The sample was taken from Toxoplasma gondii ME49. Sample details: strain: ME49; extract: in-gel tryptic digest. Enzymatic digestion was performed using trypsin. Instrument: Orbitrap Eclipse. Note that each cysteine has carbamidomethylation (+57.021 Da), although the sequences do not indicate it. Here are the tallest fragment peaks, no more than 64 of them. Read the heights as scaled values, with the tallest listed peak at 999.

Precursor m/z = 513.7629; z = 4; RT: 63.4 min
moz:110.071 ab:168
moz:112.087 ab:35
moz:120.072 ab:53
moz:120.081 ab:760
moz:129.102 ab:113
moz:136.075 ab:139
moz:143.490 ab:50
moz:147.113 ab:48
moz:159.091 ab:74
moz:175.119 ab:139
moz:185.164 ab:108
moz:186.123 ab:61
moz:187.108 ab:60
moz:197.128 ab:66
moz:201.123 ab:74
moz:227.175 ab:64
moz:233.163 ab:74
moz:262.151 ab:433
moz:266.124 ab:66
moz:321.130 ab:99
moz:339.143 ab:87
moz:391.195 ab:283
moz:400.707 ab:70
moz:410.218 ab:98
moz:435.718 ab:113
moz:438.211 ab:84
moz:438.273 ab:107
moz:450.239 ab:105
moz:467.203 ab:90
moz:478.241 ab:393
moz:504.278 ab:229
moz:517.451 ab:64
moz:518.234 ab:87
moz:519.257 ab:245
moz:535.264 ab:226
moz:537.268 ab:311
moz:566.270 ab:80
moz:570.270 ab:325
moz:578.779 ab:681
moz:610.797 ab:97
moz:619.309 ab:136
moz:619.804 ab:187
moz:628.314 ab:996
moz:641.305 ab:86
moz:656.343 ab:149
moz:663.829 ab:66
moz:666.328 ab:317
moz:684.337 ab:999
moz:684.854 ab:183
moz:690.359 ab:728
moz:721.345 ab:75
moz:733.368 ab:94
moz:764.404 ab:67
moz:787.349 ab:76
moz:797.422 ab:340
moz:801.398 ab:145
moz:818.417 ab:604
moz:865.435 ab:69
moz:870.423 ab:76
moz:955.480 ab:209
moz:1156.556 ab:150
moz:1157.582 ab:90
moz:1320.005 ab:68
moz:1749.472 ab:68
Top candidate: KGTYSFIVSNHQWLESR
Match probability: 0.99
PTMs: none
Calculated mass: 2051.0225 Da
Precursor mass error: +0.0 ppm
Matched intensity: 83%
Backbone bonds with an ion: 14 of 16
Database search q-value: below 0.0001
Taxon: Toxoplasma gondii
Stretches of unproven order: K1-G2, T3-Y4
Peak identities: 110.07 immonium H, 112.09 immonium R-NH3, 120.08 immonium F, 136.08 immonium Y, 159.09 immonium W, 175.12 y1, 186.12 b2, 187.11 VS internal, 262.15 y2, 266.12 HQ internal, 321.13 SNH-H2O internal, 339.14 SNH internal, 391.20 y3, 400.71 y6-H2O++, 438.21 VSNH internal, 450.24 b4, 467.20 SNHQ internal, 478.24 y7++, 504.28 y4, 519.26 b5-H2O, 535.26 y8++, 537.27 b5, 570.27 y9-NH3++, 578.78 y9++, 619.31 y10-H2O++, 619.80 y10-NH3++, 628.31 y10++, 656.34 a6, 666.33 b6-H2O, 684.34 b6, 684.85 y11++, 690.36 y5, 797.42 b7, 801.40 y6-NH3, 818.42 y6, 955.48 y7, 1156.56 y9